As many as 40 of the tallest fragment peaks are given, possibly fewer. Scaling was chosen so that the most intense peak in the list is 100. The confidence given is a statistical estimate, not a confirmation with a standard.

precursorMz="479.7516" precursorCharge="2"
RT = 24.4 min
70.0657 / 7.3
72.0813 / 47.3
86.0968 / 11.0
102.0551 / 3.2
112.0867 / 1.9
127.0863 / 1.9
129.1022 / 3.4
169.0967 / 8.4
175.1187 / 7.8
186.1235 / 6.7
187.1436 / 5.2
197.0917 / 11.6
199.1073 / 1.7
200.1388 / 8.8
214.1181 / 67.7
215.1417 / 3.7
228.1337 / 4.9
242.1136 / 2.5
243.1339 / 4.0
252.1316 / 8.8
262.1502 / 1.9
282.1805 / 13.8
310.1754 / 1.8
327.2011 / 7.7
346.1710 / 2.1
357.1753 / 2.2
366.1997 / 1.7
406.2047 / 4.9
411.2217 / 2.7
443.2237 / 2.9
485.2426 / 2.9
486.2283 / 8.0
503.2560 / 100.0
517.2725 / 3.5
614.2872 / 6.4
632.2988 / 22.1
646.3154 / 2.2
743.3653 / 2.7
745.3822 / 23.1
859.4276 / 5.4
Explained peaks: 175.1187 [y1], 262.1502 [y2], 406.2047 [y4], 503.2560 [y5], 252.1316 [y5++], 632.2988 [y6], 745.3822 [y7], 859.4276 [y8], 214.1181 [b2], 327.2011 [b3], 485.2426 [y5-H2O], 486.2283 [y5-NH3], 614.2872 [y6-H2O], 197.0917 [b2-NH3], 310.1754 [b3-NH3], 186.1235 [a2], 200.1388 [int(NI-CO)], 228.1337 [int(NI)], 242.1136 [int(PGS)], 243.1339 [int(IE)], 357.1753 [int(NIE)], 70.0657 [imm. P], 72.0813 [imm. V], 86.0968 [imm. L/I], 102.0551 [imm. E], 112.0867 [imm. R-NH3]
Proposed sequence: VNIEPGSSR
Assignment confidence: 99%
Also possible: none
Modifications: none
Formula: C39H67N13O15
Intensity explained: 87%
Bonds covered: 7 of 8
Organism: Dreissena polymorpha
Precursor neutral mass: 957.489 Da
Order taken from the database: G6-S7

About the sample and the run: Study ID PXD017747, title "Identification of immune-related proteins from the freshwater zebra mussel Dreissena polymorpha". Organism of origin: Dreissena polymorpha. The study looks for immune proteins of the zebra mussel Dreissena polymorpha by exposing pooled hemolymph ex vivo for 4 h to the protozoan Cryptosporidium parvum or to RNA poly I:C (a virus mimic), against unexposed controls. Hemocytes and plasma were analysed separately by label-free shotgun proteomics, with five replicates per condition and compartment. Cleavage enzyme: trypsin. The instrument was Q Exactive HF.